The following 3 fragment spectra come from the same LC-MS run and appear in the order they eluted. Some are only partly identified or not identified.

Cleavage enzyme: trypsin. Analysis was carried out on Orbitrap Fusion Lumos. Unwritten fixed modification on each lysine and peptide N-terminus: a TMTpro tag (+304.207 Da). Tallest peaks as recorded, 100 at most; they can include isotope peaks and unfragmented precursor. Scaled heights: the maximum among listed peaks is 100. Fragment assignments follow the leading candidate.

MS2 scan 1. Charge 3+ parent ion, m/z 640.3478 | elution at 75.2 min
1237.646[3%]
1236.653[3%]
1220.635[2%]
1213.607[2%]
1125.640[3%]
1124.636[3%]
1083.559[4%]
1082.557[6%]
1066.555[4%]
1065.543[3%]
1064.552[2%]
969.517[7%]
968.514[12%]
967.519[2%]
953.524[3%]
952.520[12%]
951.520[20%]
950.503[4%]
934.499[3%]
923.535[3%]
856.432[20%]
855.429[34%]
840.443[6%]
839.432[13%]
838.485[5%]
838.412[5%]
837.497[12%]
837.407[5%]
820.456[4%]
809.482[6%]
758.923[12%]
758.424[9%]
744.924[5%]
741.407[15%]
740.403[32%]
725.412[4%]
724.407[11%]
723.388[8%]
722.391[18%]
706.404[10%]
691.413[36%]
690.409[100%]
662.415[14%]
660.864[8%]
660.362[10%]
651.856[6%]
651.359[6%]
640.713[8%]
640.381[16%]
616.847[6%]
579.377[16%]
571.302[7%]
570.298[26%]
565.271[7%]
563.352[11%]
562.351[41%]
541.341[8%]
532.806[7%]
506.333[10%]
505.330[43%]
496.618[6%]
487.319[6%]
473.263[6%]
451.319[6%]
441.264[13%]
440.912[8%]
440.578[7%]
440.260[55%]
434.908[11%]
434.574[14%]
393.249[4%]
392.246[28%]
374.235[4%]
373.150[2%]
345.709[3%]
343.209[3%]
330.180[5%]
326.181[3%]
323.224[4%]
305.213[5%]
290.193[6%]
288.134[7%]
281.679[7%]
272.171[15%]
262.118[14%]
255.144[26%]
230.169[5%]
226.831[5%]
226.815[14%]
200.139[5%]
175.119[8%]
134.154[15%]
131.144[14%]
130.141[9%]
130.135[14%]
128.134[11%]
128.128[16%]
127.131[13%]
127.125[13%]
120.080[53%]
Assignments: -
What it could be: unknown

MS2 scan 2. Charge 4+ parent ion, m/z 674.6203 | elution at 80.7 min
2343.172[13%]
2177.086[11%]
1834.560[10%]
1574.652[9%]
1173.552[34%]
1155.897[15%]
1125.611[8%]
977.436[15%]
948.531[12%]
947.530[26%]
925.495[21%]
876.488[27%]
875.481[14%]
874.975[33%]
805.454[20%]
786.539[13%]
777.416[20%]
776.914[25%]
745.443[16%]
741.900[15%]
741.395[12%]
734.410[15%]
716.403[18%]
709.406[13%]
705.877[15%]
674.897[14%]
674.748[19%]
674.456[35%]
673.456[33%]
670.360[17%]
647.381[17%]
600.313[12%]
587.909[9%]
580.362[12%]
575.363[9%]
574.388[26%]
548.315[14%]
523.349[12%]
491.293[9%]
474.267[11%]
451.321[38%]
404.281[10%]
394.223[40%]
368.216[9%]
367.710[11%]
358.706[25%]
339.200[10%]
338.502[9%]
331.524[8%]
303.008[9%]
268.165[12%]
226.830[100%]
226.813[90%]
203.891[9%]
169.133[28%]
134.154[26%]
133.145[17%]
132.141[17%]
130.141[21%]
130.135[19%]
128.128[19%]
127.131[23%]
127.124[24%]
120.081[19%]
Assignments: 451.32 y1 +K, 580.36 y2 +E, 670.36 y11 2+, 705.88 y12 2+ +A, 741.40 y13 2+ +A, 776.91 y14 2+ +A, 874.98 y16 2+ +PV, 491.29 b1 +W, 548.32 b2 +G, 647.38 b3 +V, 734.41 b4 +S, 805.45 b5 +A, 876.49 b6 +A, 947.53 b7 +A, 716.40 b4-H2O, 268.17 APV internal, 339.20 AAPV internal, 127.12 reporter, 127.13 reporter, 128.13 reporter, 130.14 reporter, 130.14 reporter, 132.14 reporter, 133.15 reporter, 134.15 reporter, 741.90 y13 2+ 13C, 777.42 y14 2+ 13C, 875.48 y16 2+ 13C, 948.53 b7 13C
What it could be:
1. WGVSAAAPVAAAAAGPAAAVEEK with a sodium ion in place of a proton (+21.982 Da) (unlocalised) - 0.90

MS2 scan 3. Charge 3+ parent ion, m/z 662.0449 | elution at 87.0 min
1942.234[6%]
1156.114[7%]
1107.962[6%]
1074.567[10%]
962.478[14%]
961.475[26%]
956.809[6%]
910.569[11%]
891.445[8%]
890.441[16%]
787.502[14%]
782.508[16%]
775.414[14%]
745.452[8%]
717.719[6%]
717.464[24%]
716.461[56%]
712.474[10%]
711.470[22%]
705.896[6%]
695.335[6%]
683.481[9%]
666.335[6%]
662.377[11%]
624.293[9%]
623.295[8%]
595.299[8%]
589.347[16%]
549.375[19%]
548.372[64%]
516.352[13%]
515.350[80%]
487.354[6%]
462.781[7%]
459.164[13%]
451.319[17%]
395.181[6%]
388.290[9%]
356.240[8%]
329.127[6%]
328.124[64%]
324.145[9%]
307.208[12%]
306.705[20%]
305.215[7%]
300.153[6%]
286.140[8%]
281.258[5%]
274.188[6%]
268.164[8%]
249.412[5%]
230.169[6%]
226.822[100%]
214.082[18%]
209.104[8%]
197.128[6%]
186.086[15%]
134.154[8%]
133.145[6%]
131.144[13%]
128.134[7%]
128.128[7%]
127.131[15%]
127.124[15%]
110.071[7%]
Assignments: 274.19 y2 +VR, 589.35 y5 +ALM, 775.41 y7 +AD, 890.44 y8 +D, 961.48 y9 +A, 1074.57 y10 +L, 515.35 b2 +PI, 711.47 b4 +PV, 782.51 b5 +A, 910.57 b6 +Q, 487.35 a2, 683.48 a4, 268.16 PVA internal, 300.15 LAD internal, 305.22 whole tag, 127.12 reporter, 127.13 reporter, 128.13 reporter, 128.13 reporter, 131.14 reporter, 133.15 reporter, 134.15 reporter, 516.35 b2 13C, 712.47 b4 13C, 891.45 y8 13C, 962.48 y9 13C
What it could be:
1. PIPVAQLADADALMVR - 0.99
PTMs: only the fixed ones
Precursor error: -1.0 ppm
Stretches of unproven order: P1-I2, P3-V4, A10-D11, A12-M14, V15-R16